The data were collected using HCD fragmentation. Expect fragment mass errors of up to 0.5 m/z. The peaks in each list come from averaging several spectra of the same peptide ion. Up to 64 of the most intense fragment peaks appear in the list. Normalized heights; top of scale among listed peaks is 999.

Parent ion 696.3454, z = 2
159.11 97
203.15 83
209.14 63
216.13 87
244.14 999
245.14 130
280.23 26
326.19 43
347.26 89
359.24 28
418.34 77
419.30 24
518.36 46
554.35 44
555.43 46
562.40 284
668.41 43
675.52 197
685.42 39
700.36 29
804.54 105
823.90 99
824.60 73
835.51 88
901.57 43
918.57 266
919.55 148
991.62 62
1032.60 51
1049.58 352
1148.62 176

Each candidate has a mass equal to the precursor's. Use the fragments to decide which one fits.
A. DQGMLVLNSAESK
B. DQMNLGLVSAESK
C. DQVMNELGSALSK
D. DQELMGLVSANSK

C, sequence DQVMNELGSALSK. b and y ions that find a matching peak: 2 for A, 2 for B, 9 for C and 4 for D.

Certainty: 99%
Peak labels:
a2	216.13
b2	244.14
b3-NH3	326.19
y3	347.26
y4	418.34
y4 13C	419.30
y6	562.40
y7	675.52
b6-NH3	700.36
y8	804.54
y9-NH3	901.57
y9	918.57
y9 13C	919.55
y10-NH3	1032.60
y10	1049.58
y11	1148.62